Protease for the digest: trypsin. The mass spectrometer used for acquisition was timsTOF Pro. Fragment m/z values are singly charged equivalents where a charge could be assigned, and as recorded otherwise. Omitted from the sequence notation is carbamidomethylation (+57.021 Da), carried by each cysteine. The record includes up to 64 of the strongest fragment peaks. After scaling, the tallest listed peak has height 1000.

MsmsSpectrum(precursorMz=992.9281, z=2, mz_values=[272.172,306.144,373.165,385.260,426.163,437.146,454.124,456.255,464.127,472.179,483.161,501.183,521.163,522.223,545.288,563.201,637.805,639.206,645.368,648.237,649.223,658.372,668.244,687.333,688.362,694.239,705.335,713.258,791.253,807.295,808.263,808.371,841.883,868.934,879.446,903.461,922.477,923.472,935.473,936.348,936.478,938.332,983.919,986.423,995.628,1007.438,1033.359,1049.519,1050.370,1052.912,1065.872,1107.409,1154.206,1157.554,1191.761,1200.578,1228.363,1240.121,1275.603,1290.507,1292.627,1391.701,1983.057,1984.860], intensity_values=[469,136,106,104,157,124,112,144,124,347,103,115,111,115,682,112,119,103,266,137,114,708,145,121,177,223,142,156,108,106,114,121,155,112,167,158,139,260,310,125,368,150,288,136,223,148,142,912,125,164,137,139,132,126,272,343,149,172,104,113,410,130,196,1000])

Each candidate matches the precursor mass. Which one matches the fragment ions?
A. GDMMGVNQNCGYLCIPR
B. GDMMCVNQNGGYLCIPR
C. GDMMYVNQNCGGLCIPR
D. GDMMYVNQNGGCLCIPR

Result: B, GDMMCVNQNGGYLCIPR. Matches among the b and y ions: 5 for A, 11 for B, 4 for C and 4 for D.

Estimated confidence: firm, 99%
Fragment assignments: 272.17: y2; 385.26: y3; 545.29: y4; 637.81: y11-NH3²⁺; 658.37: y5; 687.33: y12-NH3²⁺; 694.24: b6; 791.25: b7-NH3; 808.26: b7; 935.47: y8; 936.35: b8; 936.48: y8 isotope; 983.92: p-H2O²⁺; 1033.36: b9-NH3; 1049.52: y9; 1050.37: b9; 1107.41: b10; 1984.86: p